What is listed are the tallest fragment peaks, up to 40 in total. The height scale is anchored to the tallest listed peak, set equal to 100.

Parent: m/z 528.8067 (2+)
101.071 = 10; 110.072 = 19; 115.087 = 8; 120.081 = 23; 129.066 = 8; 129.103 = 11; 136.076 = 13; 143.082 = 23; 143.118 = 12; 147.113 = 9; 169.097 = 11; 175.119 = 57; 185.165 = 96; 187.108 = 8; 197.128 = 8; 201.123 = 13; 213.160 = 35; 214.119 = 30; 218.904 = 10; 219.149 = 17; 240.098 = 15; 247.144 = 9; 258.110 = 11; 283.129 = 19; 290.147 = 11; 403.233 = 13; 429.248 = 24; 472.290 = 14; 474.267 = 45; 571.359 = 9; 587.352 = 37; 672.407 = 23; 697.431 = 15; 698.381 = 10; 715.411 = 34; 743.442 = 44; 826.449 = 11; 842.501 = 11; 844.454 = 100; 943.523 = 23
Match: IVEQLAIDR
Confidence: very strong
Error: +1.3 ppm; Explained intensity: 57%; Backbone bonds with an ion: 8 of 8; Peptide ends: one end was not made by the enzyme
What each peak is: immonium Q = 101.071, y1 = 175.119, a2 = 185.165, b2 = 213.160, int. EQ-H2O = 240.098, int. EQ = 258.110, y2 = 290.147, y3 = 403.233, y4 = 474.267, y5 = 587.352, y6-NH3 = 698.381, y6 = 715.411, y7-H2O = 826.449, y7 = 844.454, y8 = 943.523

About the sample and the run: Protease for the digest: trypsin. Measured on Q Exactive.